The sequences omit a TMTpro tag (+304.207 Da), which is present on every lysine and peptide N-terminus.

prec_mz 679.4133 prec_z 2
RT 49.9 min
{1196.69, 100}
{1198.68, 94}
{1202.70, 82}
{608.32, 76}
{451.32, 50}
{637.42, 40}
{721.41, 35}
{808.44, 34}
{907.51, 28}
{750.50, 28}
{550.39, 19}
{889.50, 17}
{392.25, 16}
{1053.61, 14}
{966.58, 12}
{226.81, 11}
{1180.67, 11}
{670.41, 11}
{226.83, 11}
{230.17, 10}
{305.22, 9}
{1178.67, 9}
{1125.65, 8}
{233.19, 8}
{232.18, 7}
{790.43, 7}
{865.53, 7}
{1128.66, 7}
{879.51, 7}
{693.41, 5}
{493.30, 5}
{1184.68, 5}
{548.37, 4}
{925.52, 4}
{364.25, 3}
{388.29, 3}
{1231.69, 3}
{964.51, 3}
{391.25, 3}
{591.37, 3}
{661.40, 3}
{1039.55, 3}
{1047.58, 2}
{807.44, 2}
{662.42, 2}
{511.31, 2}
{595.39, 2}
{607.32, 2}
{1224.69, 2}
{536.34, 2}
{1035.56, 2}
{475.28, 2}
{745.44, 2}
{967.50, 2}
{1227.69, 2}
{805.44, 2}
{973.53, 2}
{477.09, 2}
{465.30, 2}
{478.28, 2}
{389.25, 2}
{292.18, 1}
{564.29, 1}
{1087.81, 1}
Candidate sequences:
1. STDISVK (99%)
Modified residues: only the fixed ones; Elemental formula: C47[13C]14H106N10[15N]4O19; Error: +0.8 ppm; Explained intensity: 48%; Cleavages seen: 6 of 6; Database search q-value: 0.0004; Neutral mass: 1356.812 Da
Labelled peaks:
- cleaved tag, 305.22
- a1, 364.25
- b1, 392.25
- y1, 451.32
- a2, 465.30
- b2-H2O, 475.28
- b2, 493.30
- y2, 550.39
- b3, 608.32
- y3, 637.42
- prec-H2O²⁺, 670.41
- a4, 693.41
- b4, 721.41
- y4, 750.50
- b5-H2O, 790.43
- b5, 808.44
- y5, 865.53
- a6, 879.51
- b6-H2O, 889.50
- b6, 907.51
- y6, 966.58

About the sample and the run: The proteins underwent trypsin digestion. The instrument used was Orbitrap Fusion Lumos.